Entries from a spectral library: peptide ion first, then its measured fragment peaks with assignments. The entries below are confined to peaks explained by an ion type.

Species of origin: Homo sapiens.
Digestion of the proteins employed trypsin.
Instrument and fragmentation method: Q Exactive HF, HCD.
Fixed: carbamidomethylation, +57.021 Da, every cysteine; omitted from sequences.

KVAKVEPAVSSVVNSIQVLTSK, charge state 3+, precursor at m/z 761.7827
[989.5632,1000] [y9]
[1088.6298,998] [y10]
[539.8129,550] [b11-H2O^2]
[448.2774,463] [y4]
[335.1911,443] [y3]
[675.4003,382] [y6]
[548.8225,382] [b11^2]
[461.7881,371] [b9^2]
[875.5130,368] [y8]
[922.5712,279] [b9]
[1078.6272,265] [b11-H2O]
[788.4859,252] [y7]
[547.3464,234] [y5]
[823.4910,223] [b8]
[655.4083,221] [b6]
[598.3531,219] [b12^2]
[234.1440,191] [y2]
[1361.7524,178] [y13]
[1187.7080,170] [y11]
[589.8467,163] [b12-NH3^2]
[412.7568,159] [b8^2 iso1]
[412.2531,158] [b8^2]
[589.3466,139] [b12-H2O^2]
ID confidence: confident

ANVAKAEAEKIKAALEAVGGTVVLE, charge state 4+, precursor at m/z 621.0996
[1003.0599,1000] [b21-H2O^2]
[261.1451,928] [y2]
[854.9865,769] [b17^2]
[904.5226,651] [b18^2]
[1012.0663,387] [b21^2]
[570.3264,306] [b17^3]
[1061.5900,244] [b22^2]
[603.3500,233] [b18^3]
[819.4611,227] [b16^2]
[961.5425,219] [b20^2]
[186.0877,196] [b2]
[285.1565,186] [b3]
[385.2082,172] [internal AALE]
[933.0258,154] [b19^2]
[1053.0886,142] [b22-NH3^2]
[684.3794,142] [b7]
[272.1257,134] [internal AEA]
[356.1911,131] [b4]
[675.0480,131] [b21^3]
[314.1727,127] [internal ALE]
[555.3206,126] [b6]
[641.3526,120] [b20^3]
[755.4222,109] [y8-H2O]
ID confidence: fairly confident

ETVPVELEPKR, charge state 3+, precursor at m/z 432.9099
[484.2822,1000] [y8^2]
[323.1905,887] [y8^3]
[771.4358,885] [y6]
[400.2670,362] [y3]
[642.3940,353] [y5]
[200.6374,305] [y3^2]
[870.5099,286] [y7]
[326.1708,284] [internal PVE]
[213.0869,283] [b2-H2O]
[435.7564,232] [y7^2]
[175.1191,216] [y1]
[102.0557,164] [a1]
[377.2145,152] [y6-H2O^2]
[386.2220,152] [y6^2]
[529.3156,143] [y4]
[439.2539,92] [internal PVEL]
[231.0990,67] [b2]
[753.4247,66] [y6-H2O]
[568.3004,65] [internal PVELE]
[321.7007,64] [y5^2]
[312.1549,62] [b3-H2O]
ID confidence: confident

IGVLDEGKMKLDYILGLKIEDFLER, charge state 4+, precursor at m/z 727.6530
[932.1759,1000] [y24^3]
[880.1543,695] [y22^3]
[921.4669,693] [y7]
[842.4496,433] [y21^3]
[270.1808,342] [b3]
[808.3797,340] [y6]
[564.3123,324] [y4]
[666.8823,315] [y11^2]
[913.1552,310] [y23^3]
[1049.5648,303] [y8]
[919.0002,299] [y15^2]
[1219.6582,274] [y10]
[804.1015,256] [y20^3]
[525.2816,191] [y8^2]
[610.3392,186] [y10^2]
[862.4762,182] [y14^2]
[1332.7334,172] [y11]
[201.1238,170] [internal LD-CO]
[723.3962,158] [precursor-NH3^4]
[1048.5668,158] [y17^2]
[229.1174,118] [internal LD]
ID confidence: confident